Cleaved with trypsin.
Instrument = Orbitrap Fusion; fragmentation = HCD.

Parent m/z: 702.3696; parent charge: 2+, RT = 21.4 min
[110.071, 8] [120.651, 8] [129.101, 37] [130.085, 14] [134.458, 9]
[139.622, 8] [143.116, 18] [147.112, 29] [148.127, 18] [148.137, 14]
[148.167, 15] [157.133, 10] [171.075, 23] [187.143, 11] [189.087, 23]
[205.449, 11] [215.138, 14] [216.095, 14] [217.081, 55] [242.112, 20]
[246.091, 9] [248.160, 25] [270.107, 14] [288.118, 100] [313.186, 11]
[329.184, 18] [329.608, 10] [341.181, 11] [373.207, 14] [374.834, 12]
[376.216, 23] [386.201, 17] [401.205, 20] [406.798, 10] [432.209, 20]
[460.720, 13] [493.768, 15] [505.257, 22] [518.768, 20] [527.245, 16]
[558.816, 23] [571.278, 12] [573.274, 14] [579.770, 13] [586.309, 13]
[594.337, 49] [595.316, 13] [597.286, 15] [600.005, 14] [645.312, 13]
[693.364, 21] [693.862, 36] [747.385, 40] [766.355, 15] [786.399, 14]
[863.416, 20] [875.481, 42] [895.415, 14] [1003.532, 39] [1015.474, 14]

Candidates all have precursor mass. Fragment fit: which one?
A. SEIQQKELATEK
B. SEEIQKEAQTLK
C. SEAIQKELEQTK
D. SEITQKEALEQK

C, i.e. SEAIQKELEQTK. b and y ions matched in the spectrum: 3 for A, 3 for B, 14 for C and 3 for D.

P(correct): 99%
Peak labels:
129.101  y1-H2O
130.085  y1-NH3
147.112  y1
189.087  a2
217.081  b2
248.160  y2
270.107  b3-H2O
288.118  b3
313.186  internal AIQ
329.184  b6²⁺
373.207  a4
376.216  y3
386.201  internal QKE
401.205  b4
493.768  y8-NH3²⁺
505.257  y4
558.816  y9²⁺
594.337  y10²⁺
693.364  parent-H2O²⁺
693.862  parent-NH3²⁺
747.385  y6
786.399  b7
875.481  y7
1003.532  y8